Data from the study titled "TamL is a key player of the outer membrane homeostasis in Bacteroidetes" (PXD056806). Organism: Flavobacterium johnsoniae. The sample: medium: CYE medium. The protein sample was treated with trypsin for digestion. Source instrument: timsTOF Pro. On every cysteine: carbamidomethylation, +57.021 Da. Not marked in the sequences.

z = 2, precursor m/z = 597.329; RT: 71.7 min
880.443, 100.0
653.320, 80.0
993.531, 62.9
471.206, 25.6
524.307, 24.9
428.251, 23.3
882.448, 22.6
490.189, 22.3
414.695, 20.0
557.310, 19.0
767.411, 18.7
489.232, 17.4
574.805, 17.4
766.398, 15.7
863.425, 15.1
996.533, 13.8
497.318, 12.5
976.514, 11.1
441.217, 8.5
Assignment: SLINLFSNGTK (strong)
Elemental formula: C53H88N14O17
Theoretical neutral mass: 1192.6452 Da
Share of listed intensity explained: 66%
Bond coverage: 4 of 10
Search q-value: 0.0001
Fragment matches:
880.443	y8
653.320	y6
993.531	y9
524.307	b5-NH3
428.251	b4
489.232	y5-NH3
766.398	y7
863.425	y8-NH3
976.514	y9-NH3